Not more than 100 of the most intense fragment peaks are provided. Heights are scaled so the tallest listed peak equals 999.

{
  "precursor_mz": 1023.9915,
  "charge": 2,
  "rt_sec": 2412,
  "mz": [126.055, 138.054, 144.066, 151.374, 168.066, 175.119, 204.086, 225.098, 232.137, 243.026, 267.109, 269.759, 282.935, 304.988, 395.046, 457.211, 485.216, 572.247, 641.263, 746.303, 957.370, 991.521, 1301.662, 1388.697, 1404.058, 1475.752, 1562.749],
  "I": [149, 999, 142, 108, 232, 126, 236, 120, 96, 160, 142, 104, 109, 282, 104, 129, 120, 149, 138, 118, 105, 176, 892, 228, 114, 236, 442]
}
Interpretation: FAEHSSSPNVSGSLSSGLQR (very likely, 90%)
Modifications: none | Formula: C85H135N27O32 | Matched intensity: 41% | Cleavages seen: 6 of 19 | Source protein: RAS protein activator like 2 (Rasal2, E9PW37) | Taxon: Mus musculus | Residues the ladder does not order: F1-H4, P8-V10, S11-Q19
Matched peaks:
* 175.119 = y1
* 225.098 = internal HS
* 267.109 = internal EH
* 485.216 = b4
* 572.247 = b5
* 641.263 = b6-H2O
* 746.303 = b7
* 991.521 = y10
* 1301.662 = y13
* 1388.697 = y14
* 1475.752 = y15

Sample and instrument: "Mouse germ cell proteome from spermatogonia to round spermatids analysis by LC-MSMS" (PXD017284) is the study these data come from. This one is from Mus musculus. Sample details: material: male germ cells; fraction: fraction 3. Proteins were cut into peptides with trypsin. These are HCD spectra acquired on Q Exactive HF.